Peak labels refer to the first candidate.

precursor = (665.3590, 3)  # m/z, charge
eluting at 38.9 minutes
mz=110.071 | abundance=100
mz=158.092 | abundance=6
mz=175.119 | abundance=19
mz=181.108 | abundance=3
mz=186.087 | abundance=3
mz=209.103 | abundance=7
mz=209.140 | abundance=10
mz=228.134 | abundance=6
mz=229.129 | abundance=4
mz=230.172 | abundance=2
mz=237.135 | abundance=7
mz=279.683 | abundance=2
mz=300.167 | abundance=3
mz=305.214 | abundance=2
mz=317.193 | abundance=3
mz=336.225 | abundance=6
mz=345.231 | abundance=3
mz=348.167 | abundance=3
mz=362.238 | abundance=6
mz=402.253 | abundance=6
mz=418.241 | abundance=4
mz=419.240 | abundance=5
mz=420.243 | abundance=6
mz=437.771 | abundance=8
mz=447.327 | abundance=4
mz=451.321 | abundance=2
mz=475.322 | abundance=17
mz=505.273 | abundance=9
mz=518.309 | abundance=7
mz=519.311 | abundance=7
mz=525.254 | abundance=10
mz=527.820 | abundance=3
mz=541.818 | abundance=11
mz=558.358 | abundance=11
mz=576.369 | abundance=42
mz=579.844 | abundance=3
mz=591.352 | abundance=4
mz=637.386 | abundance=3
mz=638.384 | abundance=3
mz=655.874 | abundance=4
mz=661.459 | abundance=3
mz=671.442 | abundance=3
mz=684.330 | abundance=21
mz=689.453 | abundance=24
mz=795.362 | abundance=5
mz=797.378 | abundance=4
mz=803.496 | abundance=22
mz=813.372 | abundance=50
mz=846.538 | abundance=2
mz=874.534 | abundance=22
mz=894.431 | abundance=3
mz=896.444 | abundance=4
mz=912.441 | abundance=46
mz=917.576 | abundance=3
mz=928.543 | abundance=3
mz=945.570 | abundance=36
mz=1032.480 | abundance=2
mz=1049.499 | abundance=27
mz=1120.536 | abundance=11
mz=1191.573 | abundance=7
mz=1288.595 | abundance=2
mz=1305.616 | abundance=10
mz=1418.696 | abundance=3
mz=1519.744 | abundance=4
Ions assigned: no ion series assigned
First choice: no confident match
Observed mass: 1993.055 Da

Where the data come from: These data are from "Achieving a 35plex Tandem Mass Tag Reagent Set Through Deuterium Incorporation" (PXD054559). Organism(s): Homo sapiens. The sample: material: cells. Digestion protease: trypsin. Fragmentation technique: HCD.